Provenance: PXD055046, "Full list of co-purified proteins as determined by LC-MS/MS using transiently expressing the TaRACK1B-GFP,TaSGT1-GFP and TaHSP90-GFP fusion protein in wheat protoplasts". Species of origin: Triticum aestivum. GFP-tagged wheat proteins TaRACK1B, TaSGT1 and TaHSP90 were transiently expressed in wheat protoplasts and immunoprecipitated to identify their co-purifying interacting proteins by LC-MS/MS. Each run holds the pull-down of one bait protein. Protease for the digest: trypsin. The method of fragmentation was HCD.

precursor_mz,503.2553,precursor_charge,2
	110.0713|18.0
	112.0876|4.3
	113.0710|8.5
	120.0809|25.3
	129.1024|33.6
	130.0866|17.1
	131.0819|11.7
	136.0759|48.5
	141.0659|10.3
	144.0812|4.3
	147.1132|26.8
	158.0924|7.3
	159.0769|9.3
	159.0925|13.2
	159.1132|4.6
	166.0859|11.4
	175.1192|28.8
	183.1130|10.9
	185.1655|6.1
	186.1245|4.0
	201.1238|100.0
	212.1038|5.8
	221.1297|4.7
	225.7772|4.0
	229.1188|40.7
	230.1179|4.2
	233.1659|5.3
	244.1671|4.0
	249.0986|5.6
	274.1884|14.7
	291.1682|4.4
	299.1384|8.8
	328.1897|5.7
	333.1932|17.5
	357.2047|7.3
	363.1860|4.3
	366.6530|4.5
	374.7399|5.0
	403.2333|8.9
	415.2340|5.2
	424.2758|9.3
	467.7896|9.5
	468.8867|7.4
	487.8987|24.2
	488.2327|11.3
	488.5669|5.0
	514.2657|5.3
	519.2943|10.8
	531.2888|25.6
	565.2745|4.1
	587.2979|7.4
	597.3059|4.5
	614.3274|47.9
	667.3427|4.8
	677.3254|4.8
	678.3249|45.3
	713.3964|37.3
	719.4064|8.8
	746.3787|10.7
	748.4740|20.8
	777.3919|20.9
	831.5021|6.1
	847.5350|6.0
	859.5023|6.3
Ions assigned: 175.1192 [y1], 274.1884 [y2], 403.2333 [y3], 531.2888 [y4], 678.3249 [y5], 777.3919 [y6], 229.1188 [b2], 328.1897 [b3], 158.0924 [y1-NH3], 514.2657 [y4-NH3], 614.3274 [y5-CH4SO], 713.3964 [y6-CH4SO], 201.1238 [a2], 112.0876 [imm(R-NH3)]
Best hit: DLVM[Oxidation]QEVR (prob. 99%)
Mods: oxidation on M4; Elemental formula: C41H72N12O15S; Precursor error: -0.0 ppm; Intensity explained: 43%; Bonds covered: 6 of 7; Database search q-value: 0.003; Measured neutral mass: 1004.496 Da; Residues the ladder does not order: D1-L2